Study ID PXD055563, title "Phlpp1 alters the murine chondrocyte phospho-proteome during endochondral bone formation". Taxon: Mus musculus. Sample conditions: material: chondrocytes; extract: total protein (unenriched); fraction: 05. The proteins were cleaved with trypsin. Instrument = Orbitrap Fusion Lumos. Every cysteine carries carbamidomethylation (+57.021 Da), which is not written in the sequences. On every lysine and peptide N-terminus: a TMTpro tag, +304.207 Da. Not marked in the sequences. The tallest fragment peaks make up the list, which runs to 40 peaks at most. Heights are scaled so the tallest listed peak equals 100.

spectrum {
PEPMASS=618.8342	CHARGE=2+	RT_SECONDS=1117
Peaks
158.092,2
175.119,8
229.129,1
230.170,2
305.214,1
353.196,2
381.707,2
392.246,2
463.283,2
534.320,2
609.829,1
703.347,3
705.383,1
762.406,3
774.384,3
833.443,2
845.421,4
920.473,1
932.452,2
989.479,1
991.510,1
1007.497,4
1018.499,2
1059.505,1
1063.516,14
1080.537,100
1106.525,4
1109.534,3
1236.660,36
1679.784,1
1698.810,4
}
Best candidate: SAAGGGGASAAR
Estimated confidence: near certain, 99%
PTMs: only the fixed ones
Molecular formula: C43[13C]7H86N16[15N]2O18
Precursor mass error: -0.4 ppm
Share of listed intensity explained: 34%
Bonds covered: 9 of 11
From protein: ADP-ribosylhydrolase ARH3 (Adprs, Q8CG72)
Position in protein: 13-24
Peptide ends: one end was not made by the enzyme
Stretches of unproven order: none
Annotation: y1 175.119; y9 703.347; y10 774.384; y11 845.421; b1 392.246; b2 463.283; b3 534.320; b6 705.383; b7 762.406; b8 833.443; b9 920.473; b10 991.510; y1-17 158.092; y2-17 229.129; prec-18(2+) 609.829; prec 1236.660; cleaved tag 305.214